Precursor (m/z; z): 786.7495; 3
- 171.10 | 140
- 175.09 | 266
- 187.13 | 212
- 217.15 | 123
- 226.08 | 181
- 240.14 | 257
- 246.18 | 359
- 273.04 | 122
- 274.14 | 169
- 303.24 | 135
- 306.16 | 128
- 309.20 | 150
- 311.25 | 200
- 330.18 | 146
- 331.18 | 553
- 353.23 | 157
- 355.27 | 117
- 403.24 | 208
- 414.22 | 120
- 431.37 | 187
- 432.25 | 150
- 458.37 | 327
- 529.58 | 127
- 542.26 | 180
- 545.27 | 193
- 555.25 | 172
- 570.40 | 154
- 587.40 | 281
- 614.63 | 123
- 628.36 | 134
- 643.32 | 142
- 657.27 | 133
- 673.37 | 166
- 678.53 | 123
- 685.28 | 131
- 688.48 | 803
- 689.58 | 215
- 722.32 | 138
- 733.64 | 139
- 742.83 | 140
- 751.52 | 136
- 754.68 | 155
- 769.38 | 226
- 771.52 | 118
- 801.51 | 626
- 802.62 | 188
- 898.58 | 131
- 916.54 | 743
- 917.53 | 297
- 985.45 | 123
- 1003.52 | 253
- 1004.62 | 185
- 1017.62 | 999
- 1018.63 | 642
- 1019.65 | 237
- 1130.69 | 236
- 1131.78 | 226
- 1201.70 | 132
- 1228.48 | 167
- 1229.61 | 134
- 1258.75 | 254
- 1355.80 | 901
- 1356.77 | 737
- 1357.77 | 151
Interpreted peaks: {"175.09": "y1", "458.37": "y4", "587.40": "y5", "688.48": "y6", "801.51": "y7", "916.54": "y8", "1017.62": "y9", "1130.69": "y10", "1201.70": "y11", "1258.75": "y12", "1355.80": "y13", "678.53": "y13²⁺", "171.10": "b2", "331.18": "b3", "1003.52": "b9", "898.58": "y8-H2O", "733.64": "y14-H2O²⁺", "555.25": "b5-H2O", "985.45": "b9-H2O", "303.24": "a3", "545.27": "a5", "570.40": "y5-NH3 or b11-H2O²⁺", "689.58": "y6 M+1", "802.62": "y7 M+1", "917.53": "y8 M+1", "1004.62": "b9 M+1", "1018.63": "y9 M+1", "1356.77": "y13 M+1"}
Ranked matches:
1. GLC[Carbamidomethyl]LESSKQPGAITDLTEAVLR	0.99
Modifications: carbamidomethylation on C3; Formula: C100H172N28O35S; Explained intensity: 63%; Backbone bonds with an ion: 13 of 21; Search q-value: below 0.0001; Residues the ladder does not order: G1-L2, L4-Q9, A19-L21

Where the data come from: Taxonomy: Mus musculus. enzyme=trypsin. Expect fragment mass errors of up to 0.5 m/z.